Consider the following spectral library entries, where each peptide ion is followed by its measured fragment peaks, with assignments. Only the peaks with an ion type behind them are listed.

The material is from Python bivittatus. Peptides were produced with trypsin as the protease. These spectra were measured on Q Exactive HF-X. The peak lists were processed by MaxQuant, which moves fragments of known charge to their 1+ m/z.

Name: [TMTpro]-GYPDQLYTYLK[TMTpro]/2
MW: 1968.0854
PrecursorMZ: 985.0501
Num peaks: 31
136.076 10 imm Y
305.214 25 cleaved tag
334.240 3 a1
341.146 11 internal PDQ
362.236 36 b1
451.320 70 y1
454.230 7 internal PDQL
497.304 34 a2
525.299 63 b2
564.404 32 y2
617.293 4 internal PDQLY
727.468 28 y3
737.379 46 b4
828.516 31 y4
837.444 6 a5
865.438 30 b5
950.528 8 a6
978.522 30 b6
991.579 27 y5
1104.665 10 y6
1113.593 3 a7
1141.586 24 b7
1224.621 9 b8-H2O
1232.722 14 y7
1242.634 13 b8
1377.702 5 a9
1387.686 8 b9-H2O
1405.699 11 b9
1444.801 29 y9
1518.780 12 b10
1969.095 100 precursor
Confidence: confident

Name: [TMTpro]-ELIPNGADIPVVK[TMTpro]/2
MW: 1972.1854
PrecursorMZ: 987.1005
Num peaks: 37
197.128 2 internal PV
212.103 2 internal PN
269.124 1 internal PNG
296.196 1 internal PVV
305.214 6 cleaved tag
340.161 2 internal PNGA
406.261 3 a1
434.257 34 b1
451.320 35 y1
455.188 11 internal PNGAD
519.346 8 a2
547.341 76 b2
550.388 22 y2
568.272 7 internal PNGADI
632.430 17 a3
649.457 2 y3
660.425 100 b3
746.509 86 y4
859.593 17 y5
871.519 4 b5
928.540 2 b6
974.621 5 y6
999.579 3 b7
1045.659 1 y7
1097.576 1 b8-NH3
1102.678 5 y8
1114.606 22 b8
1199.695 2 y9-NH3
1216.722 2 y9
1227.689 16 b9
1295.765 2 y10-H2O
1296.750 3 y10-NH3
1313.774 41 y10
1423.812 3 b11
1426.856 2 y11
1522.882 2 b12
1973.191 30 precursor
Confidence: confident

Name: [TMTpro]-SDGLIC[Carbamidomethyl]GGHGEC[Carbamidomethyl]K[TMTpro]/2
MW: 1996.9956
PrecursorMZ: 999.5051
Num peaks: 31
305.214 5 cleaved tag
392.246 4 b1
451.319 5 y1
507.273 16 b2
564.295 5 b3
611.350 8 y2
649.384 5 a4
677.379 14 b4
740.393 3 y3
762.468 2 a5
790.462 12 b5
797.414 16 y4
922.500 2 a6
934.472 8 y5
950.492 5 b6
1007.514 2 b7
1048.515 9 y7
1064.536 5 b8
1173.599 4 a9
1191.522 2 y8-NH3
1201.594 7 b9
1208.546 15 y8
1258.618 2 b10
1321.630 7 y9
1387.658 5 b11
1434.713 1 y10
1473.724 1 y11-H2O
1491.735 17 y11
1547.686 2 b12
1606.764 4 y12
1997.999 100 precursor
Confidence: confident

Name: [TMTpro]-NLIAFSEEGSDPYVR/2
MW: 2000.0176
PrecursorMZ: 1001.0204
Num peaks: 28
158.092 1 y1-NH3
175.119 10 y1
233.128 2 internal PY-CO
257.161 2 y2-NH3
261.124 3 internal PY
305.214 4 cleaved tag
360.191 1 internal PYV
419.257 12 b1
504.346 4 a2
517.277 5 y4-NH3
532.342 13 b2
534.303 100 y4
617.431 2 a3
645.425 14 b3
716.462 10 b4
793.383 4 y7
835.535 1 a5
863.531 6 b5
922.425 2 y8
1079.606 2 b7
1138.501 3 y10
1190.635 2 b8-H2O
1208.648 2 b8
1285.570 4 y11
1352.699 1 b10
1356.606 8 y12
1449.718 1 b11-H2O
1467.728 13 b11
Confidence: confident

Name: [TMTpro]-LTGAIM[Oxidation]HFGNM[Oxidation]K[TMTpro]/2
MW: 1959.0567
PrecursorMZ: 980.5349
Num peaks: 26
305.215 63 cleaved tag
390.304 33 a1
418.299 94 b1
451.320 60 y1
519.346 45 b2
534.359 23 y2-CH4SO
548.373 55 a3
576.368 30 b3
619.411 22 a4
647.405 100 b4
705.422 68 y4-CH4SO
732.495 47 a5
760.489 97 b5
769.421 42 y4
843.527 58 b6-CH4SO
852.492 62 y5-CH4SO
989.548 49 y6-CH4SO
1016.588 11 a7
1044.583 25 b7
1053.548 21 y6
1127.654 29 b8-CH4SO
1136.583 44 y7-CH4SO
1191.655 16 b8
1249.670 18 y8-CH4SO
1298.717 21 b10-CH4SO
1478.776 18 y11-CH4SO
Confidence: confident

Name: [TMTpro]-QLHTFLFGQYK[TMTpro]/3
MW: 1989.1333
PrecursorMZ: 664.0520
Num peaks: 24
110.072 80 imm H
120.081 28 imm F
136.076 10 imm Y
249.123 7 internal TF
305.214 24 cleaved tag
433.273 29 b1
451.320 82 y1
546.360 61 b2
614.384 38 y2
655.421 45 a3
683.416 75 b3
742.443 10 y3
756.469 12 a4
766.453 100 b4-H2O
784.463 99 b4
799.464 37 y4
903.537 22 a5
913.521 47 b5-H2O
931.531 42 b5
946.533 24 y5
1016.619 10 a6
1026.608 8 b6-H2O
1044.615 23 b6
1059.616 8 y6
Confidence: confident